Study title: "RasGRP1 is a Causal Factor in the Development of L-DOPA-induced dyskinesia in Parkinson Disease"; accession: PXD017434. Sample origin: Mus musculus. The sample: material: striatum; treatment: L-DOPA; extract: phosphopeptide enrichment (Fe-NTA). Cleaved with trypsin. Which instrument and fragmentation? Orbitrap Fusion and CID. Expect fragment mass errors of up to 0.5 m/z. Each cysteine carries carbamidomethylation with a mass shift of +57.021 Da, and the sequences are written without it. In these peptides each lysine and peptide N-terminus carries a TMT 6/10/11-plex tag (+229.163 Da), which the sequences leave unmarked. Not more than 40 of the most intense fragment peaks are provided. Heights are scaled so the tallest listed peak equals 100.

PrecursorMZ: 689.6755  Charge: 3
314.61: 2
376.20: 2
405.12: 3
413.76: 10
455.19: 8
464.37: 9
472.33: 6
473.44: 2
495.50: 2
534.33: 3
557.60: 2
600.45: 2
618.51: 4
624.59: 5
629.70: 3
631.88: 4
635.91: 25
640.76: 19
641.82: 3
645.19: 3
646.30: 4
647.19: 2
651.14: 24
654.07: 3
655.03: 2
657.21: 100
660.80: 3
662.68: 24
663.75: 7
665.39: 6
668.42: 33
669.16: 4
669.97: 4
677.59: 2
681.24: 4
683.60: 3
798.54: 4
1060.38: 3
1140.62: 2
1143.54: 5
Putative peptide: EM[Oxidation]GT[Phospho]PLADTPTRPVTR
Certainty: likely, 80%
Alternatives: EM[Oxidation]GTPLADT[Phospho]PTRPVTR [unlikely, 10%]
Protein: Dihydropyrimidinase-related protein 5 (Dpysl5, Q9EQF6); Location: 506-521; Precursor neutral mass: 2066.005 Da
Interpreted peaks under the best match:
  472.33 y4
  413.76 y7++
  464.37 y8++
  662.68 y12++
  1140.62 b8
  646.30 b4-H3PO4
  1143.54 b9-H3PO4
  660.80 b10-H2O++
  657.21 p-H3PO4+++
  473.44 y4 isotope
  647.19 b4-H3PO4 isotope